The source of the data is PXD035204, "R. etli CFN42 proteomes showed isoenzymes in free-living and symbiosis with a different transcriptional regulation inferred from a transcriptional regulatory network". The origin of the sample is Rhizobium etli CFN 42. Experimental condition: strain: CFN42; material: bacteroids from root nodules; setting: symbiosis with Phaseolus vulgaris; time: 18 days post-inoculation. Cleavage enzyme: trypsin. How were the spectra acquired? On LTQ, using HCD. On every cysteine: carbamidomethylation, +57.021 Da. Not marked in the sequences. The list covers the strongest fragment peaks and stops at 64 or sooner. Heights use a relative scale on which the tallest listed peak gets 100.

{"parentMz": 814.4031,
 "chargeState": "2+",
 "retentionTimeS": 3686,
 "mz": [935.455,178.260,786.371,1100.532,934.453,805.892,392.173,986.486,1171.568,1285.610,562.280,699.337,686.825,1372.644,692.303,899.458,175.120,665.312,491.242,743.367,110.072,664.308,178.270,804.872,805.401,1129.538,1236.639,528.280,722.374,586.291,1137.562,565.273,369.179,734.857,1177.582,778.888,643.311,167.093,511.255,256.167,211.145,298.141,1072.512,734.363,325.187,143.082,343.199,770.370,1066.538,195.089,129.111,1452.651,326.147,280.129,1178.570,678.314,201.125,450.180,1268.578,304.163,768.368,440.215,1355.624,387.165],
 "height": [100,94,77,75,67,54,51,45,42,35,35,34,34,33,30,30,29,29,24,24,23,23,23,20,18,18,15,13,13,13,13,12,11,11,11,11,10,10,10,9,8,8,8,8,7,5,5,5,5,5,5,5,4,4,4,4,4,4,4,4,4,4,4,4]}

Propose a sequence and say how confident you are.
AALSNANSISHAVGCR
P(correct): 99%

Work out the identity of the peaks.
110.072 (Imm-H) | 143.082 (b2+) | 175.120 (y1+) | 201.125 (internal-LS) | 256.167 (b3+) | 325.187 (b4-H2O+) | 343.199 (b4+) | 387.165 (internal-SNAN) | 392.173 (y3+) | 440.215 (b5-NH3+) | 491.242 (y4+) | 511.255 (b6-NH3+) | 528.280 (b6+) | 562.280 (y5+) | 586.291 (y11++) | 643.311 (y12++) | 678.314 (y13-NH3++) | 686.825 (y13++) | 699.337 (y6+) | 734.363 (y14-H2O++) | 734.857 (y14-NH3++) | 743.367 (y14++) | 770.370 (y15-NH3++) | 778.888 (y15++) | 786.371 (y7+) | 805.401 (p-H2O++) | 805.892 (p-NH3++) | 899.458 (y8+) | 986.486 (y9+) | 1066.538 (b11+) | 1100.532 (y10+) | 1137.562 (b12+) | 1171.568 (y11+) | 1236.639 (b13+) | 1268.578 (y12-NH3+) | 1285.610 (y12+) | 1355.624 (y13-NH3+) | 1372.644 (y13+)

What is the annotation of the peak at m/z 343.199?
That's b4+ at m/z 343.199, in other words the first 4 residues (AALS), charge 1+.

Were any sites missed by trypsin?
No missed cleavages.

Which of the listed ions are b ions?
b2, b3, b4, b6, b11, b12 and b13.